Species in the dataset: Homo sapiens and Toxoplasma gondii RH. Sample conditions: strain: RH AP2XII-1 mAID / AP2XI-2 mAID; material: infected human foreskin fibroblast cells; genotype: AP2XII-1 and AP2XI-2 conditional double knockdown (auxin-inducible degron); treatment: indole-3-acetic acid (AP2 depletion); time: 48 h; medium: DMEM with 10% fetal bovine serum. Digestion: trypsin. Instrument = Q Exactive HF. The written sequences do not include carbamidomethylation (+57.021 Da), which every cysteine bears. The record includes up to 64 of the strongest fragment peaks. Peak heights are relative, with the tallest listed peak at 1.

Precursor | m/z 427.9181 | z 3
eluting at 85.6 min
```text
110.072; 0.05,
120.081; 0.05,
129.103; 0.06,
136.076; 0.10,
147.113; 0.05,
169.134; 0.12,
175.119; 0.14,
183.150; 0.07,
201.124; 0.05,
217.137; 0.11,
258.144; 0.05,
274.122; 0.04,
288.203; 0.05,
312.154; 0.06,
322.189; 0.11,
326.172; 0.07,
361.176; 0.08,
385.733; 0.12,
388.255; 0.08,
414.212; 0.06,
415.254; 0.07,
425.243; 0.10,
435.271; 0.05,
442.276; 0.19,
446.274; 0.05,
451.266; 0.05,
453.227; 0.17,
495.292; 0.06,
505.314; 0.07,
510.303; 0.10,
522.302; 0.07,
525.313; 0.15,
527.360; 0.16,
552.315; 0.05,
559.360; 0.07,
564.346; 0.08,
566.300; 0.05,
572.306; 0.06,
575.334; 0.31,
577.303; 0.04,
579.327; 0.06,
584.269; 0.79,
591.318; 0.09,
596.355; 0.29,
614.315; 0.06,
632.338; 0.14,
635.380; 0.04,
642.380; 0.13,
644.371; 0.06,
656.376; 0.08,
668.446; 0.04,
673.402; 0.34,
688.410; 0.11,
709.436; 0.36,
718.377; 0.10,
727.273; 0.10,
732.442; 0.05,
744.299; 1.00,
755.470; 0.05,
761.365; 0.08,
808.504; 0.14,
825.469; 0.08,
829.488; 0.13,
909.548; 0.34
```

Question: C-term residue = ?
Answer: That is lysine (K).

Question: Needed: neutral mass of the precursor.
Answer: Take the m/z, subtract 1.00728, multiply what remains by 3, and you get 1280.732 Da.

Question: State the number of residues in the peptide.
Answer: Length: 11 residues.

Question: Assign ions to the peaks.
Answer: 147.11 is y1 +K | 388.26 is y3 +LQ | 525.31 is y4 +H | 596.36 is y5 +A | 709.44 is y6 +L | 808.50 is y7 +V | 909.55 is y8 +T | 129.10 is y1-H2O | 258.14 is y2-NH3 | 579.33 is y5-NH3 | 446.27 is y8-H2O++ | 510.30 is y9-H2O++ | 217.14 is a2 | 322.19 is int. LAH | 435.27 is int. LAHL | 110.07 is imm. H

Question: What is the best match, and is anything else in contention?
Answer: IMQTVLAHLQK [99%]

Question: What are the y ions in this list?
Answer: y1, y3, y4, y5, y6, y7 and y8.

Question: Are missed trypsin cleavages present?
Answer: The peptide contains none.

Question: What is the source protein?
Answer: Uncharacterized protein (BN1205_093740, B6KA39, Toxoplasma gondii), residues 603 to 613.